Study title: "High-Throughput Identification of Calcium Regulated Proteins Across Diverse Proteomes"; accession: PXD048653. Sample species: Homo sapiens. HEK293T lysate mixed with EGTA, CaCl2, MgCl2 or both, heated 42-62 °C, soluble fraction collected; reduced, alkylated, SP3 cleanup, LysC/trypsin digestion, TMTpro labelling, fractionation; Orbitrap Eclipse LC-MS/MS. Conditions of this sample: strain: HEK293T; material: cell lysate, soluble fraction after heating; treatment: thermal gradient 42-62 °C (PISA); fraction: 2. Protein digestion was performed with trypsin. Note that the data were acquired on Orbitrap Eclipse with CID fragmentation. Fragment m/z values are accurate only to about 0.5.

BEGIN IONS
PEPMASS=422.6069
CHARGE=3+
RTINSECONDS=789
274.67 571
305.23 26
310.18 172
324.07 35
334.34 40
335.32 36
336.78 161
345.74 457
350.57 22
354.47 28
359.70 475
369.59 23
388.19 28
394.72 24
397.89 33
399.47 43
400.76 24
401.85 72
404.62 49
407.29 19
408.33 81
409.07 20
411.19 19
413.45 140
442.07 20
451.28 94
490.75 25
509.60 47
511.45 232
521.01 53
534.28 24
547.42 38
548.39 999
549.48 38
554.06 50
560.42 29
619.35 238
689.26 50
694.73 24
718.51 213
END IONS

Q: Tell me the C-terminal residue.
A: Lysine, written K.

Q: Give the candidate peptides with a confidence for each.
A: [TMTpro]-GSLGVPK[TMTpro]
Confidence: good, 95%
Other contenders: -

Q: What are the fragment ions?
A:
548.39,y2
274.67,y2++
359.70,b5++
619.35,b4
718.51,b5
310.18,b4++
451.28,y1
408.33,b6++
549.48,y2 isotope
534.28,a3